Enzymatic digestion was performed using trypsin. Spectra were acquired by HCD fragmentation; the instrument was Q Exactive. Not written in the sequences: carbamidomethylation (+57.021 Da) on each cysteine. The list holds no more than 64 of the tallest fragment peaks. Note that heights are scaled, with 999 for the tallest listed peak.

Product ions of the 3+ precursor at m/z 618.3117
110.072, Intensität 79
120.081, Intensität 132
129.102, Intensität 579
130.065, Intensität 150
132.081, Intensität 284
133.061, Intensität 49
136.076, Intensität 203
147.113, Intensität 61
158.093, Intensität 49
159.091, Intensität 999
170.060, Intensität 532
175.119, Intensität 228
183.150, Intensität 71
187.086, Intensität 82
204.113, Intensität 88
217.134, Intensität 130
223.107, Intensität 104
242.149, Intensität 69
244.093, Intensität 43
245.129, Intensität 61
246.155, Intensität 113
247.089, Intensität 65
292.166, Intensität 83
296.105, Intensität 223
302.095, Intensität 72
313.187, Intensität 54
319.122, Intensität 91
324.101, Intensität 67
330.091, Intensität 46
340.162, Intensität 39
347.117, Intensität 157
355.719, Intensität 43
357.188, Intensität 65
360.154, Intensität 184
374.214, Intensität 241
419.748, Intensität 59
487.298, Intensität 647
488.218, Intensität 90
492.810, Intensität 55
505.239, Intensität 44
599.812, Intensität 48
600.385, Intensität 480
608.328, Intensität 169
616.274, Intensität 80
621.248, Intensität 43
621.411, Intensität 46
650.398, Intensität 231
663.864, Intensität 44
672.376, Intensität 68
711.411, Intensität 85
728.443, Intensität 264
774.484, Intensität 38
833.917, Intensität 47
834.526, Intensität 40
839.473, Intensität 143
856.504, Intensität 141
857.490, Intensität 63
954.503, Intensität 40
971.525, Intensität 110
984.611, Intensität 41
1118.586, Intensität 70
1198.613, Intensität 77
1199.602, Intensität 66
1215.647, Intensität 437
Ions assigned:
175.119,y1 +R
246.155,y2 +A
374.214,y3 +Q
487.298,y4 +L
600.385,y5 +I
728.443,y6 +Q
856.504,y7 +Q
971.525,y8 +D
1118.586,y9 +F
1215.647,y10 +P
608.328,y10^2
672.376,y11^2 +K
833.917,y13^2 +CY
347.117,b2 +WC
158.093,y1-NH3
357.188,y3-NH3
711.411,y6-NH3
839.473,y7-NH3
954.503,y8-NH3
1198.613,y10-NH3
599.812,y10-NH3^2
663.864,y11-NH3^2
621.248,b4-NH3
319.122,a2
217.134,internal PF-CO
242.149,internal QI
244.093,internal DQ
245.129,internal PF
292.166,internal YK
296.105,internal CY-CO
313.187,internal LQA
324.101,internal CY
360.154,internal PFD
616.274,internal PFDQQ
120.081,imm F
136.076,imm Y
159.091,imm W
Suggested sequence: WCYKPFDQQILQAR (99%)
Modifications: only the fixed ones
Chemical formula: C85H125N23O22S
Calculated mass: 1851.9090 Da
Share of listed intensity explained: 66%
Backbone bonds with an ion: 13 of 13
Measured neutral mass: 1851.913 Da
Stretches of unproven order: none